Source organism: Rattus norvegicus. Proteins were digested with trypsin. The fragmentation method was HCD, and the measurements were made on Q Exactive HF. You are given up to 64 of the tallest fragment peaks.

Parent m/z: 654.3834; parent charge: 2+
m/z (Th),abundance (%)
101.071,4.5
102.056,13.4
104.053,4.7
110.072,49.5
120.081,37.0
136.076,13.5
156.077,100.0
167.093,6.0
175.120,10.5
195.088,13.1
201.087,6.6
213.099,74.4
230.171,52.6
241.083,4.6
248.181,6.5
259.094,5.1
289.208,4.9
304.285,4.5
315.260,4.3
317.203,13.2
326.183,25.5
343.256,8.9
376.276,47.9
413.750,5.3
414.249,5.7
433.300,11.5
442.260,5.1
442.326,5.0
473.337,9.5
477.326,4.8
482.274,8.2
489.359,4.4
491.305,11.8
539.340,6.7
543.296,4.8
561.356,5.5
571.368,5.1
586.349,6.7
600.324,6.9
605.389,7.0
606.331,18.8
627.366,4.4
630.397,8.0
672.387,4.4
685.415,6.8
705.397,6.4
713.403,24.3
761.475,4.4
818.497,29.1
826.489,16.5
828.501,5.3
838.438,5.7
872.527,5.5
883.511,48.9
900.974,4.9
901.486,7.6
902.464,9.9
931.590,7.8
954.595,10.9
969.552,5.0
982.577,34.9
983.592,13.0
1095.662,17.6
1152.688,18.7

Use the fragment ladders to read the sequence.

A neutral mass of 1306.752 Da follows from the precursor at m/z 654.3834 with charge 2+.

The y series is read from the C-terminus and starts from water plus a proton (19.018):
y1 156.077: +137.059 = H
y2 213.099: +57.022 = G
y3 326.183: +113.084 = L/I
y? 482.274: +156.091 = a gap consistent with R, or G + V
Whole peptide (MH+) minus the last y ion: 825.49 = a gap of unknown composition

With a proton (1.007) as the starting point, the b ladder from the N-terminus reads:
b1 317.203: +316.196 = S with the terminal +229.16
b3 543.296: +226.093 = a gap consistent with E + P
b4 600.324: +57.028 = G
b5 713.403: +113.079 = L/I
b6 826.489: +113.086 = L/I
b7 883.511: +57.022 = G
b8 982.577: +99.066 = V
b9 1095.662: +113.085 = L/I
b10 1152.688: +57.026 = G
Taking water and the last b ion from MH+ leaves 137.06 = H

Sequence with mass gaps: (tmt)-S[226.093]GLLGVLGH. Mass does not tell L from I, so L stands for either.

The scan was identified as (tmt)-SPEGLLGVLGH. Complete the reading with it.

Gap 226.093 -> PE (226.095)
Its calculated mass is 1306.745 Da, and the precursor gives 1306.752.

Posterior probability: 99%
Assigned peaks: 156.077 = y1, 213.099 = y2, 326.183 = y3, 482.274 = y5, 317.203 = b1, 543.296 = b3, 600.324 = b4, 713.403 = b5, 826.489 = b6, 883.511 = b7, 982.577 = b8, 1095.662 = b9, 1152.688 = b10, 195.088 = y2-18, 289.208 = a1, 102.056 = Imm-E, 110.072 = Imm-H, 230.171 = cleaved tag